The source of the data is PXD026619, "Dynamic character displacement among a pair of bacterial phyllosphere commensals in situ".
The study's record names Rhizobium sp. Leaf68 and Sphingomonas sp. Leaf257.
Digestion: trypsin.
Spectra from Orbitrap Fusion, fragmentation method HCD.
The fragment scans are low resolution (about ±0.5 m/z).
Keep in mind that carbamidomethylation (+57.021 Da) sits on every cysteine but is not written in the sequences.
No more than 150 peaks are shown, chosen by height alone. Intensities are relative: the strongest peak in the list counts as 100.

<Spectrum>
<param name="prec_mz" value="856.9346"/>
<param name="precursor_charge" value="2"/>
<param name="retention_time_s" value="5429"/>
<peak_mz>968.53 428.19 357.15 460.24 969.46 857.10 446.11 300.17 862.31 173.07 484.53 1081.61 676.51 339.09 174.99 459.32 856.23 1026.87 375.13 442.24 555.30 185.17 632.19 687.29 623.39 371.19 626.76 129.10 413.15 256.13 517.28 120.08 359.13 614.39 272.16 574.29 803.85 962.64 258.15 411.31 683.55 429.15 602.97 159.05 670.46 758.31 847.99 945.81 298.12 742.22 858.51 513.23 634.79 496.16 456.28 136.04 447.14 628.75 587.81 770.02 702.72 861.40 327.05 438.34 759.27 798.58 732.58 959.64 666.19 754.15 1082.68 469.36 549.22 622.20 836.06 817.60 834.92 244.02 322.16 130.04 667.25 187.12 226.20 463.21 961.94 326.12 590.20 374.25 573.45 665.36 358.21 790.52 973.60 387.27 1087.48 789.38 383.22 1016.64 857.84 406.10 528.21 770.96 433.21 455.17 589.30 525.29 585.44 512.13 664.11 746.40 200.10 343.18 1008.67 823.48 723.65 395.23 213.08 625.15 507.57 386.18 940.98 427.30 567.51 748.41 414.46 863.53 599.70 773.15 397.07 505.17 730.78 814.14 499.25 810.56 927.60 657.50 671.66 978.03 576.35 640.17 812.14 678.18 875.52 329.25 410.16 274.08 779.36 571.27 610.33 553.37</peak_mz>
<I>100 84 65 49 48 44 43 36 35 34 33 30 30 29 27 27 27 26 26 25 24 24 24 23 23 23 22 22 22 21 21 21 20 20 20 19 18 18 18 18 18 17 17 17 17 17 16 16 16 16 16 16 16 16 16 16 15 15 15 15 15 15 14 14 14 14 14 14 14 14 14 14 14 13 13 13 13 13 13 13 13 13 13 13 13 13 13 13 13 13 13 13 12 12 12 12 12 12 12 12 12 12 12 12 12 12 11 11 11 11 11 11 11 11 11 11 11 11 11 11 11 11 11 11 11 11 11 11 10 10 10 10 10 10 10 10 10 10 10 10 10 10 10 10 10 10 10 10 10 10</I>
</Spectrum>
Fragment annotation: 174.99: y1 | 322.16: y2 | 459.32: y3 | 574.29: y4 | 687.29: y5 | 758.31: y6 | 968.53: y8 | 484.53: y8^2+ | 1081.61: y9 | 173.07: b1 | 274.08: b2 | 375.13: b3 | 446.11: b4 | 517.28: b5 | 632.19: b6 | 256.13: b2-H2O | 357.15: b3-H2O | 428.19: b4-H2O | 499.25: b5-H2O | 847.99: precursor-H2O^2+ | 120.08: Imm-F | 358.21: b3-H2O iso1 | 429.15: b4-H2O iso1 | 447.14: b4 iso1 | 969.46: y8 iso1 | 1082.68: y9 iso1
Candidates:
1. (+43.01)-ETTAADLPLAIDHFR: fairly high
PTMs: carbamylation on the N-terminus
Chemical formula: C75H117N21O25
Calculated mass: 1711.8529 Da
Mass error: +1.0 ppm
Share of listed intensity explained: 29%
Neutral mass: 1711.855 Da
Residues the ladder does not order: P8-L9